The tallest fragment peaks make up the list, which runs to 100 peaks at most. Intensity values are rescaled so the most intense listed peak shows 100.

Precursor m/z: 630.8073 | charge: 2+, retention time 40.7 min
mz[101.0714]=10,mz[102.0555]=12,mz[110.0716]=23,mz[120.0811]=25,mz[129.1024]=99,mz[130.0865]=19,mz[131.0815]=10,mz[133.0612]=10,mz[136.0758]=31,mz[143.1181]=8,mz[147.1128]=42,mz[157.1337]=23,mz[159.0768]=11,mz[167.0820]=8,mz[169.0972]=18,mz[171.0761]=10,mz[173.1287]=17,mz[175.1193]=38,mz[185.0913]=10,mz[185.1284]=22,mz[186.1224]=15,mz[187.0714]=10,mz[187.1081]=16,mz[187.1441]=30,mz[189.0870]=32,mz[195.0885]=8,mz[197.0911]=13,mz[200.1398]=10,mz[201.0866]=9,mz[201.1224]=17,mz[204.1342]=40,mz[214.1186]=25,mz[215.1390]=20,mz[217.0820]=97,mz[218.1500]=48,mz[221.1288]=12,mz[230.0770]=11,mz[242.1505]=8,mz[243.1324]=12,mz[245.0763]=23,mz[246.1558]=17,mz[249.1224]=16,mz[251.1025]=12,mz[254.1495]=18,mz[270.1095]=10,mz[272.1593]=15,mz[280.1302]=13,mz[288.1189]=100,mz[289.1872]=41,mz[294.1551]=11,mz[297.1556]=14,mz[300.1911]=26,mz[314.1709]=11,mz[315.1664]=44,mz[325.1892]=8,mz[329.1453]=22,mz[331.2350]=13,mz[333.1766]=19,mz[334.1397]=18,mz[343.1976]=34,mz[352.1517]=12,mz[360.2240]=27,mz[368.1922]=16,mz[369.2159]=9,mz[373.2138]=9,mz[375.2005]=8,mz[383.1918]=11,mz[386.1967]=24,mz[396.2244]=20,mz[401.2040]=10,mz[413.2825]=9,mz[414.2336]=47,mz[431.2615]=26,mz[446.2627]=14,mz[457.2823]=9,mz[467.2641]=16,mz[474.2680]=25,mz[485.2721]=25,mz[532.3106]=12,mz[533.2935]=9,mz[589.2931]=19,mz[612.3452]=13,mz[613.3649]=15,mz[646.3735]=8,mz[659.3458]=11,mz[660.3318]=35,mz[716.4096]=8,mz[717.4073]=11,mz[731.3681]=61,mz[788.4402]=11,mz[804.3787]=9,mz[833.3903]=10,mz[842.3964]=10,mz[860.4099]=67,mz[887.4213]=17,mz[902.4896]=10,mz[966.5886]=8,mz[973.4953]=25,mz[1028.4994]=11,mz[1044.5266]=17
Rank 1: SEALEAADVEAR (very high)
Measured neutral mass: 1259.600 Da; Termini: one end was not made by the enzyme; Order taken from the database: S1-E2
Ions assigned:
102.0555  imm. E
175.1193  y1
189.0870  a2
217.0820  b2
246.1558  y2
270.1095  b3-H2O
288.1189  b3
314.1709  int EAL
375.2005  y3
383.1918  b4-H2O
401.2040  b4
474.2680  y4
589.2931  y5
660.3318  y6
731.3681  y7
842.3964  y8-H2O
860.4099  y8
973.4953  y9
1044.5266  y10

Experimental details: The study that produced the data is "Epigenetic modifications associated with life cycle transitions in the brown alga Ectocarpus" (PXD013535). Taxon: Ectocarpus siliculosus. Sample details: strain: Ec32; material: histones from isolated nuclei; extract: acid-extracted histones, SDS-PAGE gel band, protease digest. Peptides were produced with trypsin as the protease. Run on Q Exactive HF-X, fragmented with HCD.